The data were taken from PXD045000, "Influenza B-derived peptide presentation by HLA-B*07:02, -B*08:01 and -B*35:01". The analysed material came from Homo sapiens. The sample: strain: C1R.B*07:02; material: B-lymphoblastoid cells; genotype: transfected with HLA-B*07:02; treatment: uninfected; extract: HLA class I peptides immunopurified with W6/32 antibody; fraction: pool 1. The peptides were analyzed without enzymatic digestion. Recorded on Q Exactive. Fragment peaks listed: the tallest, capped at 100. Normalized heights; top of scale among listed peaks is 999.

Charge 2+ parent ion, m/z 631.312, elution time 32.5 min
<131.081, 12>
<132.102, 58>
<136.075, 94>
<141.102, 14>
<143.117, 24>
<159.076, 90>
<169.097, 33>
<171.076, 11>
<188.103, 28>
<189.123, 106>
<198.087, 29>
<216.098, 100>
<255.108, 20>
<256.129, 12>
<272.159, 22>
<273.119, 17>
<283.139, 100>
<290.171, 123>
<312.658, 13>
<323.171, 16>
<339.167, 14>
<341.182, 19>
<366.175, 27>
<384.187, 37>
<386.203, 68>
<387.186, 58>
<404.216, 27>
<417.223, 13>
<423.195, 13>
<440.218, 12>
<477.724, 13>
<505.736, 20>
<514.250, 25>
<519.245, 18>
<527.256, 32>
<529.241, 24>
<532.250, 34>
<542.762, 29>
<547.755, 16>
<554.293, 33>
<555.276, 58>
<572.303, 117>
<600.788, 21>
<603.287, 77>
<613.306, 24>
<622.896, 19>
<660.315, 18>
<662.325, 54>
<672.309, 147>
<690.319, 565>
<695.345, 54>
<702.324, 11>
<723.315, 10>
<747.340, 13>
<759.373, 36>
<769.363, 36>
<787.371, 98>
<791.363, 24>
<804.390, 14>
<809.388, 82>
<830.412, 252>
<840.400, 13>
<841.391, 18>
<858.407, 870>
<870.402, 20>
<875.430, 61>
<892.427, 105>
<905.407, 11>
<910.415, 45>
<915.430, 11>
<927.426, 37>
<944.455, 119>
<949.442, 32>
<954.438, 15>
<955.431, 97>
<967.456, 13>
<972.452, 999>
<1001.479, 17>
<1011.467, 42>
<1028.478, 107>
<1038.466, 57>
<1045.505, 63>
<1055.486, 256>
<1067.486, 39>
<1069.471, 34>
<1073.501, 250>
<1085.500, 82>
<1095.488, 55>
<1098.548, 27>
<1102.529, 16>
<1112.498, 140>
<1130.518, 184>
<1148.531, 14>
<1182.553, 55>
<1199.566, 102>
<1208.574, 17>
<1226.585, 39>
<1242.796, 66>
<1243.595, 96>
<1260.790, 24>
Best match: YPRDASPANTGL, high, 99%
PTMs: none
Monoisotopic mass: 1260.6099 Da
Matched intensity: 74%
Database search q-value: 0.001
Protein match: Probable E3 ubiquitin-protein ligase HECTD4 (HECTD4, Q9Y4D8)
Species: Homo sapiens
Neutral mass: 1260.609 Da
Annotated peaks:
972.452 → b9
858.407 → b8
690.319 → b6
1055.486 → b10-H2O
830.412 → a8
1073.501 → b10
1130.518 → b11
672.309 → b6-H2O
290.171 → y3
944.455 → a9
572.303 → y6
189.123 → y2
283.139 → PAN internal
216.098 → NT internal
787.371 → b7
955.431 → b9-NH3
136.075 → imm(Y)
159.076 → AS internal
603.287 → b5
386.203 → y4-H2O
1045.505 → a10
132.102 → y1
555.276 → y6-NH3
387.186 → y4-NH3
662.325 → a6
384.187 → PANT internal
759.373 → a7
769.363 → b7-H2O
532.250 → b4
169.097 → PA internal
554.293 → y6-H2O
527.256 → PRDAS internal
198.087 → NT-H2O internal
188.103 → NT-CO internal
1098.548 → y11
404.216 → y4
272.159 → y3-H2O
255.108 → NTG-H2O internal
273.119 → NTG internal
1102.529 → a11
954.438 → b9-H2O
141.102 → PA-CO internal
477.724 → b9-H2O^2
417.223 → b3
840.400 → b8-H2O
256.129 → ASP internal
131.081 → AS-CO internal